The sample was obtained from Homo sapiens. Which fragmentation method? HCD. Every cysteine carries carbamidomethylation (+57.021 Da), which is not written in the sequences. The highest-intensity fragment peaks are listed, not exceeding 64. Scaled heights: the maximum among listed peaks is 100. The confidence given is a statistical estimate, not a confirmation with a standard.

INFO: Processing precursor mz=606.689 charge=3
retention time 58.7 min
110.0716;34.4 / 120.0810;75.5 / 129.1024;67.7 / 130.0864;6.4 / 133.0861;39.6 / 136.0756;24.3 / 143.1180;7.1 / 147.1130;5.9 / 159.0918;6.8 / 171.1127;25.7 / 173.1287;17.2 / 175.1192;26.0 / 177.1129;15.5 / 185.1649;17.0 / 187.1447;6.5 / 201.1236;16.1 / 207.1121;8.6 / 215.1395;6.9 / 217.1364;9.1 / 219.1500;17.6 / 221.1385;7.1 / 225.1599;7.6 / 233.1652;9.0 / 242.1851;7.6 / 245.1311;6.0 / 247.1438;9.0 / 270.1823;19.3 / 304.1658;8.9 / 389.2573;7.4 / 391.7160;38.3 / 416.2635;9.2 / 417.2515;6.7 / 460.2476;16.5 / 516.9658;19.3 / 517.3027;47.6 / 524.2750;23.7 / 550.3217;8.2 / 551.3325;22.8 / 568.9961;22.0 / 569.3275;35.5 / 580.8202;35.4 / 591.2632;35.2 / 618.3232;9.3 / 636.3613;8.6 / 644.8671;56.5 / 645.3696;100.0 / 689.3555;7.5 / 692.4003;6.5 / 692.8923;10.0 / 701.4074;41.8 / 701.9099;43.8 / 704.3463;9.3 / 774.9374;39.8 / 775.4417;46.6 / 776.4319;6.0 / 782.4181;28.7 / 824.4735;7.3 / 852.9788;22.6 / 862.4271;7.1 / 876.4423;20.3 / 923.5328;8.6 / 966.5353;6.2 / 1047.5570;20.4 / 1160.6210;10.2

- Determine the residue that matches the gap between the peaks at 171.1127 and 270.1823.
  Difference 99.0696, in line with valine (V) (residue mass 99.0684).

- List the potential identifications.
  IGVFLKLGAHHQTLQR [99%]

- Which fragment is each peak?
  110.0716 Imm-H
120.0810 Imm-F
143.1180 a2
171.1127 b2
175.1192 y1
187.1447 int. TL-CO
215.1395 int. TL
219.1500 int. VF-CO
242.1851 a3
247.1438 int. VF
270.1823 b3
304.1658 int. GVF
389.2573 a4
391.7160 y6++
416.2635 y3
417.2515 b4
460.2476 y7++
516.9658 y13+++
517.3027 y4
524.2750 y9++
568.9961 y15+++
569.3275 y15+++ isotope
580.8202 y10++
636.3613 y11-NH3++
644.8671 y11++
645.3696 y5
692.4003 y12-H2O++
692.8923 b13-H2O++
701.4074 y12++
701.9099 b13++
774.9374 y13++
775.4417 y13++ isotope
782.4181 y6
824.4735 y14++
852.9788 y15++
1047.5570 y9
1160.6210 y10